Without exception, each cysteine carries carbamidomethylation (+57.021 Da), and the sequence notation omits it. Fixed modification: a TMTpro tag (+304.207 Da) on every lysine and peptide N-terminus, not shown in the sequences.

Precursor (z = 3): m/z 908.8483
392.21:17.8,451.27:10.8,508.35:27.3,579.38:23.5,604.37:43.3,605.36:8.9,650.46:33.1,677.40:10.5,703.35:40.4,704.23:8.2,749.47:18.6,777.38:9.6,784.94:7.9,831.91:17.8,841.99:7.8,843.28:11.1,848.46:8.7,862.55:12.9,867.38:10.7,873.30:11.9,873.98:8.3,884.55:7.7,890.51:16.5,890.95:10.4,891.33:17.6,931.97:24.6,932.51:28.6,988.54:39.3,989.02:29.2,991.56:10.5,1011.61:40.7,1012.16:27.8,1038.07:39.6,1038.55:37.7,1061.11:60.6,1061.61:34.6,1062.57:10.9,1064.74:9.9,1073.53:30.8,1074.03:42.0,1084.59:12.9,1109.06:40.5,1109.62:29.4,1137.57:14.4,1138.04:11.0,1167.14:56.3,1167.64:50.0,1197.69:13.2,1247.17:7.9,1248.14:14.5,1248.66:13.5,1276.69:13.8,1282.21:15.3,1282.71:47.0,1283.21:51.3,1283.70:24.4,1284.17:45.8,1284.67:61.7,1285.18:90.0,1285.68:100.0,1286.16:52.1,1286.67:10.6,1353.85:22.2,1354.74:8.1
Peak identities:
392.21,b1
451.27,y1
508.35,y2
579.38,y3
604.37,b3
605.36,b3 M+1
650.46,y4
677.40,y11^2+ or b10-H2O^2+
703.35,b4
704.23,b4 M+1
749.47,y5
777.38,y13^2+
841.99,y14^2+
862.55,y6
931.97,b15^2+
988.54,b16^2+
1011.61,y17^2+
1038.07,b17^2+
1061.11,y18^2+
1064.74,b18-H2O^2+
1074.03,b18^2+
1084.59,y8
1109.06,b19^2+
1137.57,b20^2+
1167.14,y20^2+
1197.69,y9
1353.85,y11
1354.74,y11 M+1
Candidate: SPDVPIEETVGVLAELVAAGK, carrying a sodium ion in place of a proton (+21.982 Da) at an undetermined site (confidence 0.90)
Source protein: Aldo-keto reductase (KY5_2459c, A0A291Q7M1) | Precursor neutral mass: 2723.523 Da

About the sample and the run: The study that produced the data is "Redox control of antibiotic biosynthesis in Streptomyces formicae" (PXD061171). The sample is from Streptomyces formicae. Conditions of this sample: material: whole-cell biomass; medium: SFM agar; time: 5 days growth. enzyme=trypsin. Measured on Orbitrap Eclipse (CID). MS2 resolution: low (0.5 m/z tolerance).